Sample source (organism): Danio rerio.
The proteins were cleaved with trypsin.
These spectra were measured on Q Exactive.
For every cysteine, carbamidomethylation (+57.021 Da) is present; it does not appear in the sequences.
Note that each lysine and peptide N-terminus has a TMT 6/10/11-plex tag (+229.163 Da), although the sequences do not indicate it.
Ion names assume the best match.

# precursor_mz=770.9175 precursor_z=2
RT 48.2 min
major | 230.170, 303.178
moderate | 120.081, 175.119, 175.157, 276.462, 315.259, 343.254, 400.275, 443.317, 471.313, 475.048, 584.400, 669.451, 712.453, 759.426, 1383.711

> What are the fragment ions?
175.119: y1 | 303.178: y2 | 343.254: b1 | 400.275: b2 | 471.313: b3 | 584.400: b4 | 712.453: b5 | 315.259: a1 | 443.317: a3 | 120.081: imm(F) | 230.170: intact tag

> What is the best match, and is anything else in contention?
IGAIQFTYDQR
Chance of being right: 99%

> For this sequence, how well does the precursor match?
Calculation gives m/z 770.9197, hence an error of -2.8 ppm.

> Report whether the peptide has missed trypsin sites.
No.

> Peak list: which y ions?
y1 and y2.

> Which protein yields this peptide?
Cochlin isoform X1 (coch, A0AC58HMA5), residues 411 to 421.